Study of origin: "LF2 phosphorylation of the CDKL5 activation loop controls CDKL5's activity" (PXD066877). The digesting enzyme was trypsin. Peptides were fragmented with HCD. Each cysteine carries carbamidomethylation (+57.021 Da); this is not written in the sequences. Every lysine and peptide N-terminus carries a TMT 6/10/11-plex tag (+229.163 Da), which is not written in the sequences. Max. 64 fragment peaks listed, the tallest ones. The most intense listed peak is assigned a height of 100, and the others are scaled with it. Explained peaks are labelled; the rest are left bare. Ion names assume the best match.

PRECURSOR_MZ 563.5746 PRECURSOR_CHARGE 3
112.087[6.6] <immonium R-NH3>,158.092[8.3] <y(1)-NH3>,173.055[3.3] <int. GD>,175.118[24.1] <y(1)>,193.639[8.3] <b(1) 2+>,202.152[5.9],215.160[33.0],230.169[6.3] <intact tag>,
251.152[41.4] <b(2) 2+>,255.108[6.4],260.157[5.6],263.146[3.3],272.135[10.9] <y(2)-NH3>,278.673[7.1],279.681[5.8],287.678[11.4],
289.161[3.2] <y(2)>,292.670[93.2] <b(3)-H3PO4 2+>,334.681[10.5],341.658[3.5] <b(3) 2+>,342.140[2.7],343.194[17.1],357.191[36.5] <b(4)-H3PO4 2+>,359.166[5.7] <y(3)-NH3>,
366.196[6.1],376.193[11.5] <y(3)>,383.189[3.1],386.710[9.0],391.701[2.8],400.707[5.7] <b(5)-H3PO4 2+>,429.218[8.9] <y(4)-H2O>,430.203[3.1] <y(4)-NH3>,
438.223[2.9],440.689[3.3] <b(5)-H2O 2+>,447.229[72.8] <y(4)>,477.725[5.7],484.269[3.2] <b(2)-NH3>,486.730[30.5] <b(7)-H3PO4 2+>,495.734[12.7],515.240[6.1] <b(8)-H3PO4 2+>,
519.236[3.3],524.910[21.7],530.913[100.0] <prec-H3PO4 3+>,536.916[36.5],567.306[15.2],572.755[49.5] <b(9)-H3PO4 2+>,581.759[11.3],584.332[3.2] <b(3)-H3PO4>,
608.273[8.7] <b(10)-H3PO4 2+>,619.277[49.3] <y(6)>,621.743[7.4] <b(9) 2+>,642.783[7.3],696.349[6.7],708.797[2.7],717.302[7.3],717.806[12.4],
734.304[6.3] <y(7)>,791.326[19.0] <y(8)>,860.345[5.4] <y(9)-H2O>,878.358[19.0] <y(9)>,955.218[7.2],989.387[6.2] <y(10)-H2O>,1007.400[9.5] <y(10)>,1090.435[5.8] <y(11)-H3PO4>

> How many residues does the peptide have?
Residues: 13.

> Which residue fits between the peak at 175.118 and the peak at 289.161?
Difference 114.043, in line with asparagine (N) (residue mass 114.043).

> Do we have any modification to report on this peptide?
Yes, the peptide has phosphorylation on T3.

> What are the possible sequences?
RDT[Phospho]ESGDGDASNR
Confidence: firm

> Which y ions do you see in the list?
y1, y2, y3, y4, y6, y7, y8, y9 and y10.

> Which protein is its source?
Ion transport domain-containing protein (CHLRE_03g175050v5, A0A2K3DXC0), residues 236 to 248.